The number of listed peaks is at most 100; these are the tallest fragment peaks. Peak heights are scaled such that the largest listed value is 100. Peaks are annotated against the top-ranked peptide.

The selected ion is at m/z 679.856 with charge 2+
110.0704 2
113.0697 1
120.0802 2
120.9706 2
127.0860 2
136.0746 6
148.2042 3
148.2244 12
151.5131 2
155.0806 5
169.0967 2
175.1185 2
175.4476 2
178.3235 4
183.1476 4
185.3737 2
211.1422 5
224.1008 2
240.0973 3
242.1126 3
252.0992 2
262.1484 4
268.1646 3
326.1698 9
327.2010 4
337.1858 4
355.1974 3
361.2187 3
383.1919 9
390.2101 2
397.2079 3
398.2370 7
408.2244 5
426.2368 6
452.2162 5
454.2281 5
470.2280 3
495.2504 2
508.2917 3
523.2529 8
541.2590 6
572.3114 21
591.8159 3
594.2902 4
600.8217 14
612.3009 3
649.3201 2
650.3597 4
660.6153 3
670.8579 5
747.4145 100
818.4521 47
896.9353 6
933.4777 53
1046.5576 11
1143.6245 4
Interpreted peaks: 175.1185 = y1+ +R; 262.1484 = y2+ +S; 361.2187 = y3+ +V; 508.2917 = y4+ +F; 650.3597 = y6+ +AA; 747.4145 = y7+ +P; 818.4521 = y8+ +A; 933.4777 = y9+ +D; 1046.5576 = y10+ +L; 1143.6245 = y11+ +P; 572.3114 = y11++; 600.8217 = y12++ +G; 426.2368 = b5+; 541.2590 = b6+ +D; 612.3009 = b7+ +A; 591.8159 = y12-H2O++; 408.2244 = b5-H2O+; 523.2529 = b6-H2O+; 594.2902 = b7-H2O+; 398.2370 = a5+; 670.8579 = prec-H2O++; 127.0860 = int. GP-CO; 155.0806 = int. GP; 169.0967 = int. AP; 183.1476 = int. PL-CO; 211.1422 = int. PL; 224.1008 = int. SGP-H2O; 242.1126 = int. SGP; 268.1646 = int. GPL; 326.1698 = int. PLD; 355.1974 = int. SGPL; 383.1919 = int. GPLD; 397.2079 = int. PLDA; 120.0802 = immonium F
Ranked matches:
  ASGPLDAPAAFVSR (99%)
Theoretical neutral mass: 1357.6990 Da; Matched intensity: 83%; Bonds covered: 11 of 13; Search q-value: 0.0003; From protein: rRNA methyltransferase 2, mitochondrial (RHTO0S_06e09956g, A0A061B385); Residues: 68-81; Precursor neutral mass: 1357.697 Da; Order not fixed by the main ion series: A1-S2

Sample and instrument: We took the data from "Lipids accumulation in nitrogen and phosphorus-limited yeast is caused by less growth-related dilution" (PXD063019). The study's record names Yarrowia lipolytica and Rhodotorula toruloides. Sample conditions: strain: IFO0880; material: cells; method: label-free data-dependent acquisition, Orbitrap Fusion Lumos. Protease for the digest: trypsin. The spectra were recorded with HCD fragmentation.